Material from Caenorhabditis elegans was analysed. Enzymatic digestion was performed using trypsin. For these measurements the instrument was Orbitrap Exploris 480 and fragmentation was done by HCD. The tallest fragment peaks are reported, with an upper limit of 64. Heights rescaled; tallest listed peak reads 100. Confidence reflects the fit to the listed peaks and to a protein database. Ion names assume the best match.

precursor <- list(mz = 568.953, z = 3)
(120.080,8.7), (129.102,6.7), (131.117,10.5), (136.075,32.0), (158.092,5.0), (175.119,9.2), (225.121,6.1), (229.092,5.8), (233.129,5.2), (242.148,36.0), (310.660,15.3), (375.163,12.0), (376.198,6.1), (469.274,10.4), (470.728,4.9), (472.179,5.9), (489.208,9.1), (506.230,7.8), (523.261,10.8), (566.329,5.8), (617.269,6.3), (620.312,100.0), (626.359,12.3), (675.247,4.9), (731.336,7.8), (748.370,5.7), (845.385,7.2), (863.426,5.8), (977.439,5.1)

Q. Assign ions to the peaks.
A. y1 +R (175.119) | y4 +FSN (523.261) | y5 +P (620.312) | y5 2+ (310.660) | y6 +Q (748.370) | b2 +IQ (242.148) | b4 +IN (469.274) | b5 +P (566.329) | y1-NH3 (158.092) | y4-NH3 (506.230) | y6-NH3 (731.336) | y7-NH3 (845.385) | b2-NH3 (225.121) | int NN (229.092) | int NPY (375.163) | int NPYN (489.208) | int PYNNQ (617.269) | imm F (120.080) | imm Y (136.075)

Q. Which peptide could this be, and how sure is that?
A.
  IQINPYNNQPFSNR | 99%

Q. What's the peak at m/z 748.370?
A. m/z 748.370 is due to y6, that is, the last 6 residues (QPFSNR), charge 1+.

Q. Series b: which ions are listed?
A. b2, b4 and b5.

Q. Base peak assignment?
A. The ion y5 accounts for m/z 620.312: the last 5 residues (PFSNR), charge 1+.

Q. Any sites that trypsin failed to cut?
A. Missed sites: 0.